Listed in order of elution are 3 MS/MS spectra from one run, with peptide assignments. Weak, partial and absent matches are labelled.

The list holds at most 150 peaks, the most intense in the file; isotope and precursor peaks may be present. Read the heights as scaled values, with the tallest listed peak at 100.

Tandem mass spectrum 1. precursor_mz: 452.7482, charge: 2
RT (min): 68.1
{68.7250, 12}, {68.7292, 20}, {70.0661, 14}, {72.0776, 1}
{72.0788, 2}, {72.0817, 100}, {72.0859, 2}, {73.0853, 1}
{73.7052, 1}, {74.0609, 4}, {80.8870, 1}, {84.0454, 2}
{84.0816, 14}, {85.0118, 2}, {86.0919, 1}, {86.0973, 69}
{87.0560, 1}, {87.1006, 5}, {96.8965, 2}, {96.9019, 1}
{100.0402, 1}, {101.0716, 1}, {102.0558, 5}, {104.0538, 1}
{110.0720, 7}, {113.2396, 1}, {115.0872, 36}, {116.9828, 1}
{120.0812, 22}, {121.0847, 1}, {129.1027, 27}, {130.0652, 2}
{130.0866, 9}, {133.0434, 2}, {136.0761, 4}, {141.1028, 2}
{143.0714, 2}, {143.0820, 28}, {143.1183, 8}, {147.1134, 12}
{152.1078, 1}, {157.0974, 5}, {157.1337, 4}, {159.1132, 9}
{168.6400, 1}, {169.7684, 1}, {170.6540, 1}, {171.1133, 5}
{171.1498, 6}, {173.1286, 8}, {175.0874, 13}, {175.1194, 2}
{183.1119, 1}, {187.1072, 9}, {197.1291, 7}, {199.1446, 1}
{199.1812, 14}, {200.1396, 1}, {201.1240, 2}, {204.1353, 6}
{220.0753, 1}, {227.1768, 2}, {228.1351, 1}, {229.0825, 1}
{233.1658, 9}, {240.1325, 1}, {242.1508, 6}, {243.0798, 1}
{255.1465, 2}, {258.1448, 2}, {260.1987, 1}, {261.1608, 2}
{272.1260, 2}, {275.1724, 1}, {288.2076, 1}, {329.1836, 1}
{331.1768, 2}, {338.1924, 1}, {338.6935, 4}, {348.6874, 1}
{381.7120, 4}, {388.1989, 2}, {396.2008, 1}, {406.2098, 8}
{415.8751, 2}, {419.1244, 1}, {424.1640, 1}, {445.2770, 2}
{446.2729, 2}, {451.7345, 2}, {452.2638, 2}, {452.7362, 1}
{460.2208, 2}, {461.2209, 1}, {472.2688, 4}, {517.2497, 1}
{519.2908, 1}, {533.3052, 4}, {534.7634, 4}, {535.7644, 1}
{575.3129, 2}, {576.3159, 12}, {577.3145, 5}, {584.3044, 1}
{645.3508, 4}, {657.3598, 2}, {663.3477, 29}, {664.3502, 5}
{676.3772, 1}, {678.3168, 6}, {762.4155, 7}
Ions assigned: no ion series assigned
Match: none found

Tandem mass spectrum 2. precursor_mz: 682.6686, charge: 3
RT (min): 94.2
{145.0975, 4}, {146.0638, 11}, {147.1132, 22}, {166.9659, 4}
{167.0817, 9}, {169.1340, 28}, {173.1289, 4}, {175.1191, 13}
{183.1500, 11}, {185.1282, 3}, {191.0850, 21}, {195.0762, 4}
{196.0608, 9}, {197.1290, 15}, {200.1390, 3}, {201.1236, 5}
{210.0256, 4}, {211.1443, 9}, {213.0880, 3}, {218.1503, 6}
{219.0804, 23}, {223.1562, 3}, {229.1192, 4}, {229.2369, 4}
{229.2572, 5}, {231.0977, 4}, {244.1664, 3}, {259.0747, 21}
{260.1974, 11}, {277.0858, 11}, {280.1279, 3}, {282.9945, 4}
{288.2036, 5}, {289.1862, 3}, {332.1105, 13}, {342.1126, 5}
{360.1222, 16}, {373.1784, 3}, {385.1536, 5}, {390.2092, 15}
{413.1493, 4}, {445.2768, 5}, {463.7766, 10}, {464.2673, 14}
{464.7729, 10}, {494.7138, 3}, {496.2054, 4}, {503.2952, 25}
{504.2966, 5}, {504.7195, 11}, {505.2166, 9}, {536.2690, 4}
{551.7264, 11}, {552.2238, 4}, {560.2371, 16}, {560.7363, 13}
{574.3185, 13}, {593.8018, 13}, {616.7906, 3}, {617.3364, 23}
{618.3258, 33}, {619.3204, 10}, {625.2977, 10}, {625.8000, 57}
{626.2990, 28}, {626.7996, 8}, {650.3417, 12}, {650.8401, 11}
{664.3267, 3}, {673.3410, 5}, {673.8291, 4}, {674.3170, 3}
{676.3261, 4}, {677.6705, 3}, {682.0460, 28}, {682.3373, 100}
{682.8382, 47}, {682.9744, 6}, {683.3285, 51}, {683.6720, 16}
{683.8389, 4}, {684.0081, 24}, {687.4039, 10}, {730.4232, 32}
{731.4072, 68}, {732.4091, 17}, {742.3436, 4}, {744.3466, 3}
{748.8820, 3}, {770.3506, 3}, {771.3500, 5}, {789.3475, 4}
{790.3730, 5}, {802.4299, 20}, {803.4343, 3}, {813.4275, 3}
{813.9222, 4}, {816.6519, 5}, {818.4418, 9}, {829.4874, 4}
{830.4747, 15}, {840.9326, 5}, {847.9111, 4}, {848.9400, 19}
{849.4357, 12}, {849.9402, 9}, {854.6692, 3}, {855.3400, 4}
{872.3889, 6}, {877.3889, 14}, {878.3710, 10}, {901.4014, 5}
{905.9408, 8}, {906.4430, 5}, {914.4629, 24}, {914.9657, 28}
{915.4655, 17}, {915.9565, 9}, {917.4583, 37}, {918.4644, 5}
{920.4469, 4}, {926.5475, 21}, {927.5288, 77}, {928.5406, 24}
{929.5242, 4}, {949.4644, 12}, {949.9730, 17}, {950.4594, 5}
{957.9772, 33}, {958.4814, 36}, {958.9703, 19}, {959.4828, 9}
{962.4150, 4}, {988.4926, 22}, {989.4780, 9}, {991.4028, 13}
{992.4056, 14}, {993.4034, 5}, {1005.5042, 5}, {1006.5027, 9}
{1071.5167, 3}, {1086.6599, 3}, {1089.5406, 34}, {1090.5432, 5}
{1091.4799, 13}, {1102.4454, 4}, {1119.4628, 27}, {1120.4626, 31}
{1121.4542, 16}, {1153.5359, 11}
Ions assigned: no ion series assigned
Match: not identified

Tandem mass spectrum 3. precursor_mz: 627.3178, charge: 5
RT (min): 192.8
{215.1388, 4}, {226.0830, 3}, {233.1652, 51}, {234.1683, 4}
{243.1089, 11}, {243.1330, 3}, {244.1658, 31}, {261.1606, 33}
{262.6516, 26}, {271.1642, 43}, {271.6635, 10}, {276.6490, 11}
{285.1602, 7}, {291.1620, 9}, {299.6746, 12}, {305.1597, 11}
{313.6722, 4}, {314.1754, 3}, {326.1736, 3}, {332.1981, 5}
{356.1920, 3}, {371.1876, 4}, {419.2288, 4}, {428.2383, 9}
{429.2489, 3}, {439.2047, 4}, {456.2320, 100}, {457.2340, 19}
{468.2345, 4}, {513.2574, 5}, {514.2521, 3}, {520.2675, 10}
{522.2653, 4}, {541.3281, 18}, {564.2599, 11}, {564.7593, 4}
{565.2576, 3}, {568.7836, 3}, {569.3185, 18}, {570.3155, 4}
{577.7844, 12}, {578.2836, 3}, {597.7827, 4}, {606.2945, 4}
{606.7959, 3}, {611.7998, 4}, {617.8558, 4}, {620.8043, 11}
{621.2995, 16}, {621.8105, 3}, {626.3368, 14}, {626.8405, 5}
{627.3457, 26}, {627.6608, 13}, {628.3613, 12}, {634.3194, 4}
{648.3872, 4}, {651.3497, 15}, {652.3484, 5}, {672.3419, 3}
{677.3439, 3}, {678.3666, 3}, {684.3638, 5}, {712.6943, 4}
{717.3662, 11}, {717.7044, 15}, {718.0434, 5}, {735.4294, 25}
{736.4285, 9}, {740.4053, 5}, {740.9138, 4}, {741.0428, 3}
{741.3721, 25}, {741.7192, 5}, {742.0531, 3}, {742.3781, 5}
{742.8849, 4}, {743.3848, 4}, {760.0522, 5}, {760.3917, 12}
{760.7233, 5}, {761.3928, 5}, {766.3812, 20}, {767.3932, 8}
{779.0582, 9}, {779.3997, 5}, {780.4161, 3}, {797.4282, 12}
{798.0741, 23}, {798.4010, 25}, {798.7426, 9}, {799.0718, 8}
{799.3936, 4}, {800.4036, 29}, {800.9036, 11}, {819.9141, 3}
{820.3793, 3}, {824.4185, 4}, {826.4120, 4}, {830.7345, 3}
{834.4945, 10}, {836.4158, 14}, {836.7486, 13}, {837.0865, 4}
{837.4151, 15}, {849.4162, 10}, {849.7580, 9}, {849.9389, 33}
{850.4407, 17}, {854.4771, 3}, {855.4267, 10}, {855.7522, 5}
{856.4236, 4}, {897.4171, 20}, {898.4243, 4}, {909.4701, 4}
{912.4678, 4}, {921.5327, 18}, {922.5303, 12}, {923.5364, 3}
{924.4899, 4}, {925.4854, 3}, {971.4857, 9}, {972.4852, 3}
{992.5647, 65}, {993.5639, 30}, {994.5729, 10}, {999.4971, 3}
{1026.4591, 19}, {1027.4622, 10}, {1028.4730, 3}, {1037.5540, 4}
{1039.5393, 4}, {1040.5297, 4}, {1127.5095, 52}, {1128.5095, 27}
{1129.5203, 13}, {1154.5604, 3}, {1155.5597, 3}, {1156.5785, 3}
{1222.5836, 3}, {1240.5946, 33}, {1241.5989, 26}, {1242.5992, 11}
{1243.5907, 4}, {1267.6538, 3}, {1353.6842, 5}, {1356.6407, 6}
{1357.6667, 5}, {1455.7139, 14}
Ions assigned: no ion series assigned
Match: unknown

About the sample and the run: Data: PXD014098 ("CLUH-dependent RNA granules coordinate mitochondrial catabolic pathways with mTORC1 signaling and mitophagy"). Sampled organism(s): Mus musculus. Sample details: material: primary hepatocytes; genotype: liver-specific Cluh knockout. Digestion was done with trypsin. Precursors were fragmented using HCD; instrument: Q Exactive.